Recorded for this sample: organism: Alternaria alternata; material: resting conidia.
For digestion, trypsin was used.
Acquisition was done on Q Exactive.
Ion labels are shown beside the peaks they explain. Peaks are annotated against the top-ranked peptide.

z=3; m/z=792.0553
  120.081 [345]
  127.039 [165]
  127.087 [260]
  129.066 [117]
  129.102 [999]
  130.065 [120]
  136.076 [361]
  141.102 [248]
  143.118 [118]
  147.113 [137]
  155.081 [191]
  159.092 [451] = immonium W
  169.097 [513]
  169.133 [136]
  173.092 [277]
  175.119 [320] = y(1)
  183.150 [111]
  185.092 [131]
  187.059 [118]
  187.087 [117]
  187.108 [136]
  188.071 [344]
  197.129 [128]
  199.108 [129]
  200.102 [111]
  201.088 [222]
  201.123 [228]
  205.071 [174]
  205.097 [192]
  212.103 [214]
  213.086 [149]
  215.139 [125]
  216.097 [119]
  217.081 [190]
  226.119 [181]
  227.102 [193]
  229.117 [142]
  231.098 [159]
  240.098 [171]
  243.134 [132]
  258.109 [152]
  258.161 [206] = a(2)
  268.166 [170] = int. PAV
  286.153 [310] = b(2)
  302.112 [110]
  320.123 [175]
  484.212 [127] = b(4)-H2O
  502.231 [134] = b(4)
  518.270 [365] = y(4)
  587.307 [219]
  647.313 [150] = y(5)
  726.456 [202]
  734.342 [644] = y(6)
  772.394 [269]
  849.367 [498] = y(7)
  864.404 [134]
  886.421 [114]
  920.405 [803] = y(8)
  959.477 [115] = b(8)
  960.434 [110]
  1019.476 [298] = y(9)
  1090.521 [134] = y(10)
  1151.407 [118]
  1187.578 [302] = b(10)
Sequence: VWDTVKTEVEPAVADSESQQR, 99%
Modified residues: none
Elemental formula: C101H160N28O38
Calculated mass: 2373.1448 Da
Matched intensity: 35%
Protein match: Uncharacterized protein (AA0117_g11690, A0A177D8S8)
Position in protein: 317-337
Order not shown by the fragments: V1-W2, D3-T4, V5-E8, V9-E10, S18-Q20